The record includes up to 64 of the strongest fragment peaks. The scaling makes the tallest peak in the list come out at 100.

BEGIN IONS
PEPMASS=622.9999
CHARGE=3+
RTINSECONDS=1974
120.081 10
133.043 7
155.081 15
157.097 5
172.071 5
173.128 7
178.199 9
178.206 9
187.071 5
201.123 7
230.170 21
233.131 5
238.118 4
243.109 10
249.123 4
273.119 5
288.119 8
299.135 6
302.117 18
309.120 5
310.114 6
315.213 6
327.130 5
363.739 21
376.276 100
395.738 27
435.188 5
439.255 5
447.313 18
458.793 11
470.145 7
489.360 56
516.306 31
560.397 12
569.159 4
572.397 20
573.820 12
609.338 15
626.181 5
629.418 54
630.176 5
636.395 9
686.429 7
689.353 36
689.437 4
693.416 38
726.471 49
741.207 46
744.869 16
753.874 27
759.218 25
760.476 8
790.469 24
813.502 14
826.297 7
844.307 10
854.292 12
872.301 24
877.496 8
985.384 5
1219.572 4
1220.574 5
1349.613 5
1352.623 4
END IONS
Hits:
  VTNGAFTGEISPGM[Oxidation]IK[TMT6plex], 0.90
Elemental formula: C79[13C]4H136N19[15N]O26S | Monoisotopic mass: 1865.9760 Da | Precursor error: +1.0 ppm | Cleavages seen: 7 of 15 | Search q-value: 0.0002 | Organism: Mus musculus | Observed mass: 1865.978 Da | Order not shown by the fragments: V1-T2, N3-I10
Ion assignments:
ion	m/z
immonium F	120.081
a2	173.128
b2	201.123
intact tag	230.170
internal NGA	243.109
internal TNG	273.119
internal TGE	288.119
internal PGM[Oxidation]	302.117
y5-CH4SO(2+)	363.739
y1	376.276
y5(2+)	395.738
internal FTGE	435.188
y6(2+)	439.255
y2	489.360
y3-CH4SO	572.397
y4-CH4SO	629.418
y3	636.395
y4	693.416
y5-CH4SO	726.471
y5	790.469
y6-CH4SO	813.502
y6	877.496

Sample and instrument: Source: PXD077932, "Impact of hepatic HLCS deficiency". The sample analysed here came from Mus musculus. Sample conditions: run type: fraction series; material: liver; genotype: Hlcs floxed; time: 24 h fasted; tmt mix: eGFP-injected control and iCre-injected Hlcs liver knockout; fraction: 1. Proteolysis: trypsin. Spectra were recorded on Orbitrap Fusion Lumos using HCD fragmentation.